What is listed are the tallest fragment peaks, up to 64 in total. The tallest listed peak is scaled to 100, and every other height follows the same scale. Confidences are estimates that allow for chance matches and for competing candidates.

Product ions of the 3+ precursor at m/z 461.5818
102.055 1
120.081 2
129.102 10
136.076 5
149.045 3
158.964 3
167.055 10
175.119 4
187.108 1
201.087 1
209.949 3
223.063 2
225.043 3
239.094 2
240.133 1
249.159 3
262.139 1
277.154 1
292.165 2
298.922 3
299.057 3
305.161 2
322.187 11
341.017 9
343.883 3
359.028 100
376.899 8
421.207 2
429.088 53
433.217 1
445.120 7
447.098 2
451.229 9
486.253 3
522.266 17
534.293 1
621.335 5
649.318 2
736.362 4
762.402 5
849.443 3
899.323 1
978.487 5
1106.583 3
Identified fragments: y1 (175.119) | y2 (322.187) | y3 (451.229) | y4 (522.266) | y5 (621.335) | y6 (736.362) | y7 (849.443) | y8 (978.487) | y9 (1106.583) | b2 (277.154) | b4 (534.293) | b6 (762.402) | y2-NH3 (305.161) | y3-H2O (433.217) | a2 (249.159) | int. YKE (421.207) | int. KEID (486.253) | Imm-E (102.055) | Imm-F (120.081) | Imm-Y (136.076)
Match: LYKEIDVAEFR, probability 0.99
Molecular formula: C64H99N15O19
Monoisotopic mass: 1381.7242 Da
Explained intensity: 28%
From protein: NADH-quinone oxidoreductase subunit K (nuoK, A0A060HQE4)
Location: 86-96
Order not fixed by the main ion series: L1-Y2

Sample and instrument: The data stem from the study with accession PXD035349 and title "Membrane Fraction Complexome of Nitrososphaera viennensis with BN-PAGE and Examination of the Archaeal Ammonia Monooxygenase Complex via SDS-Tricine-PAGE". The biological material was derived from Nitrososphaera viennensis EN76. The sample: strain: EN76; material: membrane fraction; medium: freshwater medium with ammonium chloride and pyruvate; setting: continuous bioreactor culture; extract: n-dodecyl-beta-D-maltoside solubilised membrane proteins, gel bands. The proteins underwent trypsin digestion. Source instrument: Q Exactive HF. These are deconvoluted peaks, so an ion of higher charge, the precursor included, can appear at its 1+ m/z.